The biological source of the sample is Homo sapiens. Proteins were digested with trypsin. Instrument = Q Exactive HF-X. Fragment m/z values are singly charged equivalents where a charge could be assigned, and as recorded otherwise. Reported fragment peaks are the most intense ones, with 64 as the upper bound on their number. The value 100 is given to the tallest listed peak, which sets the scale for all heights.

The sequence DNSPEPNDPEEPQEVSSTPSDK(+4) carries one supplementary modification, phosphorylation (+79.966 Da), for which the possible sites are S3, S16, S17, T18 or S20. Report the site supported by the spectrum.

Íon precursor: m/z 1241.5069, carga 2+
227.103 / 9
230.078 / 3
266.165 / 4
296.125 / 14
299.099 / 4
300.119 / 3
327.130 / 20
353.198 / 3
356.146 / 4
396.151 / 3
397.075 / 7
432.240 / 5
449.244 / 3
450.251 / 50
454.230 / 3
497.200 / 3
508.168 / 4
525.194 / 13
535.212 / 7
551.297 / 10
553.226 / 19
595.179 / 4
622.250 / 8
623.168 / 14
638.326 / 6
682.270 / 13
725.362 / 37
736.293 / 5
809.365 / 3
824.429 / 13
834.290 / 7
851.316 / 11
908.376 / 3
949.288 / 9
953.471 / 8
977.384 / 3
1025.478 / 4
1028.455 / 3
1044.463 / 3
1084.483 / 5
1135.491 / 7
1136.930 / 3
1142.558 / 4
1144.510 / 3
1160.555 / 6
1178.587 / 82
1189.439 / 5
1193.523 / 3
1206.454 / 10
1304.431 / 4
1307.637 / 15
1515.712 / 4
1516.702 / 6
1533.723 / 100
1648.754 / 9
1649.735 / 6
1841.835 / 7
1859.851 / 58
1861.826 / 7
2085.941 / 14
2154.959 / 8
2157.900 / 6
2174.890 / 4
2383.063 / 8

Assigned site S3: DNS(ph)PEPNDPEEPQEVSSTPSDK(+4). The assignment to S3 agrees with y(11) at 1178.587, y(14) at 1533.723 and y(17) at 1859.851, while the assignment to S16 does not. Localization to S3 is in line with y(11) at 1178.587, y(14) at 1533.723 and y(17) at 1859.851; localization to S17 is not. A fit to y(11) at 1178.587, y(14) at 1533.723 and y(17) at 1859.851 is obtained with S3 and not with T18.

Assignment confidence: 0.99
Ion assignments:
227.103	int(PE)
230.078	b(2)
266.165	y(2)
299.099	b(3)-H3PO4
300.119	int(PSD)
327.130	int(PND)
353.198	y(3)
356.146	int(PEE)
396.151	b(4)-H3PO4
397.075	b(3)
432.240	y(4)-H2O
450.251	y(4)
454.230	int(PQEV)
525.194	b(5)-H3PO4
551.297	y(5)
553.226	int(PEPND)
595.179	a(5)
622.250	b(6)-H3PO4
623.168	b(5)
638.326	y(6)
682.270	int(PNDPEE)
725.362	y(7)
736.293	b(7)-H3PO4
824.429	y(8)
851.316	b(8)-H3PO4
949.288	b(8)
953.471	y(9)
1178.587	y(11)
1206.454	b(11)-H3PO4
1304.431	b(11)
1307.637	y(12)
1515.712	y(14)-H2O
1516.702	y(14)-NH3
1533.723	y(14)
1648.754	y(15)
1841.835	y(17)-H2O
1859.851	y(17)
2085.941	y(19)
2154.959	y(20)-H3PO4